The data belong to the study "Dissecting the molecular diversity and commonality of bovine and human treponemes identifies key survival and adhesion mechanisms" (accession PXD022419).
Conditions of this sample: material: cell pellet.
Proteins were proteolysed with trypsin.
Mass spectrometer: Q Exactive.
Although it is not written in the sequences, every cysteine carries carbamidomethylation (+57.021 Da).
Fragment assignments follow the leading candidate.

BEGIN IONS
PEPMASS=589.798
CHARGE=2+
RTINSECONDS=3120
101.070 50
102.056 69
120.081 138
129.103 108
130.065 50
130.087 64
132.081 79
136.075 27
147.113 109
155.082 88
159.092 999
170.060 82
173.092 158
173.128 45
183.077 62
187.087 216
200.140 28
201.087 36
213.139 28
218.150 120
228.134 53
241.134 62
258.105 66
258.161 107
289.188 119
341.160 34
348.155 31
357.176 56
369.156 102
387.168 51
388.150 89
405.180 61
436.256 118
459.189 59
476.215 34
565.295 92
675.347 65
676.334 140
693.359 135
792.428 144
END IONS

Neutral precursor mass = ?
The neutral mass is 1177.581 Da, from (m/z − 1.00728) × 2.

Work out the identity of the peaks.
147.113 is y(1) +K | 218.150 is y(2) +A | 289.188 is y(3) +A | 436.256 is y(4) +F | 565.295 is y(5) +E | 693.359 is y(6) +Q | 792.428 is y(7) +V | 201.087 is b(2) +EA | 387.168 is b(3) +W | 129.103 is y(1)-H2O | 130.087 is y(1)-NH3 | 200.140 is y(2)-H2O | 675.347 is y(6)-H2O | 676.334 is y(6)-NH3 | 183.077 is b(2)-H2O | 369.156 is b(3)-H2O | 102.056 is a(1) | 173.092 is a(2) | 228.134 is internal-VQ | 348.155 is internal-EFA | 357.176 is internal-VQE | 405.180 is internal-QEF | 476.215 is internal-QEFA | 101.070 is immonium Q | 120.081 is immonium F | 159.092 is immonium W

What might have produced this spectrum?
EAWVQEFAAK
Estimated confidence: very high
Runners-up: nothing close

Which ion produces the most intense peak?
m/z 159.092 corresponds to immonium W, i.e. the immonium ion of tryptophan.

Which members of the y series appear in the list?
y1, y2, y3, y4, y5, y6 and y7.

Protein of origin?
Phosphatidylglycerol--prolipoprotein diacylglyceryl transferase (lgt, A0AA87NPF8, Treponema medium), residues 194 to 203.

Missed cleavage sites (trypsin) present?
It has none.